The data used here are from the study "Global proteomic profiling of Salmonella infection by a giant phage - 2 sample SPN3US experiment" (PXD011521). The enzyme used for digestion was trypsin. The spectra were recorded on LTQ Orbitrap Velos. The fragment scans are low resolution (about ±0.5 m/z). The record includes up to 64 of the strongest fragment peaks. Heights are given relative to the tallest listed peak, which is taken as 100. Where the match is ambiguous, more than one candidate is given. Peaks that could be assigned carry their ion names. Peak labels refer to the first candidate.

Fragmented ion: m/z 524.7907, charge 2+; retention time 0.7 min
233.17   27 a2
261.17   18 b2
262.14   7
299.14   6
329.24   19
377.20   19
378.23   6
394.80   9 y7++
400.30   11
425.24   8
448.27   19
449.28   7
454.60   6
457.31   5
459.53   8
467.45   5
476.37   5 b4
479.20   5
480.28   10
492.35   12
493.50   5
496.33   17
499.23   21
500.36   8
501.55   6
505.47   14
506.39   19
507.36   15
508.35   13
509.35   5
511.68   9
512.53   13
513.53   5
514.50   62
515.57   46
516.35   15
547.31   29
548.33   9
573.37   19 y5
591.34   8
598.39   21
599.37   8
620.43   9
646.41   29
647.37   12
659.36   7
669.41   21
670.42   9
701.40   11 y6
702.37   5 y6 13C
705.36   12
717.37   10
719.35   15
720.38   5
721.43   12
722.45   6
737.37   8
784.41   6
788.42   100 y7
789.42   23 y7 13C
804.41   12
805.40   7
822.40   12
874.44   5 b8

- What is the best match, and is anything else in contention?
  {"FISQGELVR": "98%"}

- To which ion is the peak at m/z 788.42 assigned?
  m/z 788.42 is labelled y7, which refers to the last 7 residues (SQGELVR), charge 1+.

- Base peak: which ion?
  Identity of m/z 788.42: y7 - the last 7 residues (SQGELVR), charge 1+.